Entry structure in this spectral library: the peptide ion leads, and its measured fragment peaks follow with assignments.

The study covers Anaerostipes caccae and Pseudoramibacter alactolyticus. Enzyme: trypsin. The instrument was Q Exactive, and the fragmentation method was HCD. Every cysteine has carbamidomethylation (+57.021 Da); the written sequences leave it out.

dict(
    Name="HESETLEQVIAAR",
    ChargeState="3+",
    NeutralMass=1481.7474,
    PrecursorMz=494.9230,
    msms=[(954.4060, 19.4, "b8"), (826.3477, 22.0, "b7"), (786.4434, 22.9, "y7"), (754.4718, 22.4), (751.3993, 11.9), (728.3165, 15.0), (726.4848, 11.7), (710.3061, 15.0), (697.3100, 40.5, "b6"), (696.4739, 9.6), (695.3139, 19.9), (694.3194, 39.5), (692.2931, 20.0), (679.2987, 15.2, "b6-H2O"), (657.4022, 55.5, "y6"), (641.3950, 83.4), (640.3741, 15.8, "y6-NH3"), (623.3884, 10.2), (613.3984, 11.9), (613.2553, 14.0), (597.2654, 33.4), (595.2413, 23.0), (584.2271, 37.3, "b5"), (583.3876, 11.3), (566.2183, 42.6, "b5-H2O"), (529.3463, 46.4, "y5"), (528.3092, 10.4), (483.3280, 11.1), (483.1801, 11.9, "b4"), (482.2327, 37.2), (480.2196, 16.3), (442.2665, 10.0), (430.2766, 100.0, "y4"), (409.1816, 13.6), (370.2437, 30.4), (364.6611, 10.4), (347.6600, 21.9), (346.6534, 12.7), (344.1789, 11.0, "internal-ETL"), (342.2482, 12.6), (317.1925, 52.8, "y3"), (312.1977, 11.9), (300.1662, 15.6, "y3-NH3"), (286.1379, 17.6), (283.6862, 11.9), (267.1097, 28.3, "b2"), (246.1556, 14.4, "y2"), (242.1502, 10.5), (240.0969, 10.5), (232.1399, 17.7), (213.0866, 44.5), (187.1438, 10.2), (185.1645, 10.1), (185.0924, 28.2), (175.1191, 37.4, "y1"), (158.0926, 11.7, "y1-NH3"), (143.1174, 10.1), (136.0756, 11.1), (130.0865, 12.8), (129.1020, 43.7), (129.0663, 9.9), (120.0805, 15.2), (112.0871, 11.7, "immonium R-NH3"), (110.0714, 28.4, "immonium H")]
)
Certainty: 99%

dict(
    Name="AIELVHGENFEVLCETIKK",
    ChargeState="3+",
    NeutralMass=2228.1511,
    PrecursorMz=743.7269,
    msms=[(1338.6497, 4.6, "b12"), (1287.6752, 23.2), (1279.5901, 16.8), (1239.6000, 14.6, "b11"), (1223.6781, 7.6), (1131.5822, 36.9), (1119.6166, 4.6, "y9"), (1110.5563, 7.7, "b10"), (1067.5901, 15.4), (1060.5450, 100.0), (1045.5397, 4.1), (1043.5469, 5.4), (1042.5168, 5.6), (1023.5256, 11.5), (1014.5242, 4.0, "y17-NH3++"), (996.5492, 40.8), (992.4550, 4.4), (990.5593, 15.4, "y8"), (983.4949, 4.2), (963.4900, 19.0, "b9"), (926.4364, 4.0), (899.5005, 5.3), (891.4957, 18.2, "y7"), (852.4288, 11.1, "y14++"), (825.3853, 4.8), (814.4014, 8.5), (793.3848, 4.6), (779.3992, 4.4), (778.4175, 12.9, "y6"), (777.3823, 5.2), (738.6493, 4.2), (715.3378, 18.2), (646.3519, 8.2), (566.2966, 14.6), (541.7866, 5.5), (530.7770, 53.3), (498.7747, 4.3), (426.2731, 5.6), (398.2776, 7.3), (389.7111, 5.5, "y6++"), (388.2329, 4.1), (375.1354, 6.2), (355.2353, 13.8), (327.2408, 15.0), (327.2031, 34.4), (314.1717, 6.8, "b3"), (299.2079, 8.0), (288.2033, 3.9), (275.2074, 5.6, "y2"), (261.0890, 4.5), (256.1656, 32.8), (246.0915, 7.7), (228.1339, 11.3), (226.1185, 5.2), (218.0957, 5.4), (215.1389, 7.7), (199.1443, 20.2), (187.1438, 7.1), (185.1283, 9.5, "b2"), (175.1187, 5.6), (171.1492, 20.2), (157.1336, 15.1, "a2"), (157.0971, 4.8), (155.0813, 4.5)]
)
Certainty: 99%

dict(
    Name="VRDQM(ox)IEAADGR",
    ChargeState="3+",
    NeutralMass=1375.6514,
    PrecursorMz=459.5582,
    msms=[(731.3700, 24.5, "y7"), (717.3828, 12.0), (705.3962, 19.1), (704.3841, 9.0), (686.3925, 9.2), (685.3981, 26.0), (683.3828, 32.3), (646.2963, 54.2, "b5"), (618.2832, 61.3, "y6"), (603.3176, 9.3), (600.2731, 27.1, "y6-H2O"), (588.3406, 11.2), (586.3613, 12.6), (582.2979, 9.2, "b5-CH4SO"), (554.3024, 10.3), (543.2866, 11.8), (521.2637, 10.9), (499.2621, 66.5, "b4"), (490.2492, 11.5), (489.2322, 68.8), (418.2042, 27.4, "y4"), (371.2026, 11.8, "b3"), (359.1996, 20.1), (347.1678, 22.8, "y3"), (343.2065, 14.5, "a3"), (334.1981, 28.0), (325.6826, 9.2), (325.2231, 12.2), (323.6523, 16.4, "b5++"), (299.1720, 10.1), (291.6537, 14.0), (283.1398, 11.0), (277.6553, 16.7), (246.1553, 9.4), (236.1371, 10.3), (232.1403, 100.0, "y2"), (201.1232, 30.2), (197.1288, 16.7), (186.0873, 14.1), (185.1648, 23.5), (185.1281, 10.2), (177.1027, 20.3, "b3-H2O++"), (175.1188, 49.6, "y1"), (173.1284, 91.6), (169.1334, 36.1), (167.1179, 9.8), (159.0762, 10.3), (158.0922, 32.6, "y1-NH3"), (157.1332, 15.3), (155.0818, 9.9), (147.1129, 17.3), (143.1177, 10.9), (143.0816, 13.8, "internal-AA"), (136.0755, 15.6), (130.0864, 15.6), (129.1021, 53.6), (128.0817, 11.1), (120.0810, 30.6, "b2-NH3++"), (115.0869, 14.2, "internal-AA-CO"), (112.0869, 14.7, "immonium R-NH3"), (110.0715, 34.6), (104.0530, 14.4, "immonium M"), (102.0553, 25.3, "immonium E"), (101.0714, 28.2, "immonium Q")]
)
Certainty: 99%

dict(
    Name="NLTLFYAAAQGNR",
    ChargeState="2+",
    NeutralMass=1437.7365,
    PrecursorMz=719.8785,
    msms=[(1212.6013, 15.0), (1211.6143, 52.7, "y11"), (1211.3680, 4.3), (1110.5675, 46.9, "y10"), (997.4850, 100.0, "y9"), (874.5046, 8.0), (850.4160, 90.7, "y8"), (833.3907, 4.5, "y8-NH3"), (823.9228, 5.6), (687.3544, 56.1, "y7"), (676.3913, 4.4), (616.3167, 34.6, "y6"), (589.3314, 4.5, "b5"), (545.2769, 17.3, "y5"), (474.2410, 8.6, "y4"), (457.2126, 6.5, "y4-NH3"), (442.2651, 4.8, "b4"), (437.7588, 5.3), (431.2253, 4.4), (424.2545, 19.3, "b4-H2O"), (396.2609, 4.2), (382.1784, 4.0, "internal-FYA"), (362.2060, 6.3, "internal-TLF"), (346.1811, 13.0, "y3"), (330.1831, 4.2), (329.1844, 20.2, "b3"), (314.1737, 8.4), (311.1713, 54.4, "b3-H2O"), (311.1385, 6.2, "internal-FY"), (310.2136, 5.9), (294.1461, 5.6), (285.1565, 4.6), (283.1441, 4.3, "internal-FY-CO"), (262.1201, 4.8), (252.1381, 3.9), (229.1184, 4.0), (228.1548, 4.5), (228.1340, 47.5, "b2"), (226.1173, 4.2), (215.1387, 17.9, "internal-LT"), (201.1235, 10.1), (200.1395, 59.0, "a2"), (199.1810, 10.6), (197.1283, 5.8, "internal-LT-H2O"), (187.1437, 12.0, "internal-LT-CO"), (186.0888, 4.8, "internal-QG"), (183.1491, 5.0), (183.1135, 8.0), (175.1189, 16.3, "y1"), (173.1292, 7.6), (171.1128, 4.7), (169.1332, 5.2), (158.0928, 4.0, "y1-NH3"), (155.1183, 9.7), (147.1132, 9.5), (143.1185, 4.7), (136.0756, 16.7, "immonium Y"), (130.0865, 5.0), (129.1024, 29.2), (120.0809, 31.2, "immonium F"), (112.0873, 4.4, "immonium R-NH3"), (110.0717, 12.6), (102.0554, 9.5), (101.0714, 8.6, "immonium Q")]
)
Certainty: 99%